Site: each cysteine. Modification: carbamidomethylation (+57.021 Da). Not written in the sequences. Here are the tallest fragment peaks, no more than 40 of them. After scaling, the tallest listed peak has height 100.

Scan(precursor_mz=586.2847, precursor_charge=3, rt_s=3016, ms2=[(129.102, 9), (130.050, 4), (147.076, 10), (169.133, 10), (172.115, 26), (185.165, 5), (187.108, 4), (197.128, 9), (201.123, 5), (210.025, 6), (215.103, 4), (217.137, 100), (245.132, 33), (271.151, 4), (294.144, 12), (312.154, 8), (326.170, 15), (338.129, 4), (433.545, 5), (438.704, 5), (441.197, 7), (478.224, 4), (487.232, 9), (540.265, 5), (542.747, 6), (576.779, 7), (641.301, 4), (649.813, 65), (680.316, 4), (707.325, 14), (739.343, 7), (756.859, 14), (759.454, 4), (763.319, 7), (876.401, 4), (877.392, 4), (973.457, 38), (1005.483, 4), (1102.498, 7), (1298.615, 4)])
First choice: MIVDPVEPHGEMKFQ
Match probability: 99%
Modified residues: none | Elemental formula: C78H121N19O23S2 | Bonds covered: 9 of 14 | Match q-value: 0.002 | Organism: Homo sapiens | Measured neutral mass: 1755.832 Da | Residues the ladder does not order: M1-I2, P5-V6, G10-K13
Ion assignments:
147.076 → y1
294.144 → y2
739.343 → y6
876.401 → y7
438.704 → y7^2
973.457 → y8
487.232 → y8^2
1102.498 → y9
1298.615 → y11
649.813 → y11^2
707.325 → y12^2
756.859 → y13^2
245.132 → b2
130.050 → y1-17
478.224 → y8-18^2
542.747 → y9-18^2
641.301 → y11-17^2
217.137 → a2
169.133 → internal PV-28
187.108 → internal VD-28
197.128 → internal PV
215.103 → internal VD
312.154 → internal VDP
326.170 → internal PVE
441.197 → internal DPVE
680.316 → internal PHGEMK

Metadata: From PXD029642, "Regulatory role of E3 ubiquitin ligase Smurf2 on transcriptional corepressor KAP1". Sample from Homo sapiens. Sample conditions: strain: HEK293T; material: cells; genotype: FLAG-KAP1 overexpression. Peptides were generated by digestion with trypsin. Note that the data were acquired on Q Exactive with HCD fragmentation.